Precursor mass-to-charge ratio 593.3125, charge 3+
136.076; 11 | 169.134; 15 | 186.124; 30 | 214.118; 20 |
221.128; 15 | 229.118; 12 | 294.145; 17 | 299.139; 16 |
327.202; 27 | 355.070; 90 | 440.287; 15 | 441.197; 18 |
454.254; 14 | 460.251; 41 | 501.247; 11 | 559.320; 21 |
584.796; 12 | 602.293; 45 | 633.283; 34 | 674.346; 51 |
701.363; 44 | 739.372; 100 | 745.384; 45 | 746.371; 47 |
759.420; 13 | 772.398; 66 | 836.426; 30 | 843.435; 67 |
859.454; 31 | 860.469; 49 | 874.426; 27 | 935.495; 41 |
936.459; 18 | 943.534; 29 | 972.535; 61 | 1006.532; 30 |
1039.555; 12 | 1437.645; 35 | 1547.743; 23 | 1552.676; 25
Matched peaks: {"y3": 501.247, "y4": 602.293, "y5": 701.363, "y6": 772.398, "y7": 843.435, "y9": 1039.555, "b8": 739.372, "b9": 836.426, "b10": 935.495, "b11": 1006.532, "Imm-Y": 136.076}
Interpretation: HISSVTGGPVAAVTYYR - high, 90%
Elemental formula: C80H124N22O24 | Theoretical neutral mass: 1776.9159 Da | Cleavages seen: 7 of 16 | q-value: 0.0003 | Precursor neutral mass: 1776.916 Da

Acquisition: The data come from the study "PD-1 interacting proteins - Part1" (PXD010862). The material is from Mus musculus. Sample conditions: material: CD4+ effector T cells; extract: Strep-Tactin affinity purification of PD-1 complexes. The sample was digested using trypsin. Analysis was carried out on Orbitrap Fusion Lumos. Processing: isotope clusters collapsed and converted to charge 1; other peaks left as measured.